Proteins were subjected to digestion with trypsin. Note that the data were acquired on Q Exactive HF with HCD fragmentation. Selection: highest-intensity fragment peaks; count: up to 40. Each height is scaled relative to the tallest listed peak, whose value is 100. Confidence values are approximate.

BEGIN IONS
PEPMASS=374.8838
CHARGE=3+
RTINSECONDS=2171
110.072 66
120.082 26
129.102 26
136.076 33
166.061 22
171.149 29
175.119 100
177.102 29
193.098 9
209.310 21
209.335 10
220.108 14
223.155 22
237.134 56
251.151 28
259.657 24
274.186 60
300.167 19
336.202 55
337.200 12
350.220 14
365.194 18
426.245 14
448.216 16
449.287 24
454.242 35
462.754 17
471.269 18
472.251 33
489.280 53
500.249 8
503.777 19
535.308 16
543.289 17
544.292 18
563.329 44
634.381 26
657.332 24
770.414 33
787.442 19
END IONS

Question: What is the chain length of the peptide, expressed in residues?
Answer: The peptide has 10 residues.

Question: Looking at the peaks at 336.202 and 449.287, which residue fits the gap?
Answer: The match is leucine or isoleucine (L/I): gap 113.085, residue mass 113.084.

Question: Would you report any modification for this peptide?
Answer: The answer is no.

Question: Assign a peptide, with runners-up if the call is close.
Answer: VVHLNANTVR
Probability correct: 99%
Alternative assignments: none close

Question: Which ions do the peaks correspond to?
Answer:
* 110.072 = imm. H
* 171.149 = a2
* 175.119 = y1
* 223.155 = internal HL-CO
* 237.134 = internal VH
* 251.151 = internal HL
* 274.186 = y2
* 336.202 = b3
* 350.220 = internal VHL
* 365.194 = internal HLN
* 449.287 = b4
* 454.242 = y8-NH3²⁺
* 462.754 = y8²⁺
* 471.269 = y4-H2O
* 472.251 = y4-NH3
* 489.280 = y4
* 503.777 = y9-NH3²⁺
* 543.289 = y5-NH3
* 563.329 = b5
* 657.332 = y6-NH3
* 770.414 = y7-NH3
* 787.442 = y7